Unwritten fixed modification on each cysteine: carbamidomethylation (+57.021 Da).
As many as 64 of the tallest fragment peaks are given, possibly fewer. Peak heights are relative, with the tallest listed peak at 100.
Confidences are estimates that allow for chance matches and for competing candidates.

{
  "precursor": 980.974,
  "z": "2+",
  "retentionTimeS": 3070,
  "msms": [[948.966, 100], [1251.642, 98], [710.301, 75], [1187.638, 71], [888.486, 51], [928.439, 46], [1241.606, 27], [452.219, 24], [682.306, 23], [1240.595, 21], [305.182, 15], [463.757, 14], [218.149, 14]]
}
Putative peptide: AMGGQQHPVLGNYGVM[+15.9949]SAK
Assignment confidence: weak, 60%
Peak annotations:
  218.149 y2
  305.182 y3
  452.219 y4
  682.306 a7
  710.301 b7
  1187.638 y12-CH4SO
  1251.642 y12

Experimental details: Sample organism: Nitrospira marina Nb-295. Filtered fixed cells lysed in SDS buffer; tube-gel trypsin digestion with reduction/alkylation; nanoLC C18 160 min gradient on Q Exactive Orbitrap, data-dependent top 15 MS/MS, m/z 380-1580. Sample conditions: strain: Nb-295; material: cells. The proteins underwent trypsin digestion. Tandem mass spectra were obtained on Q Exactive.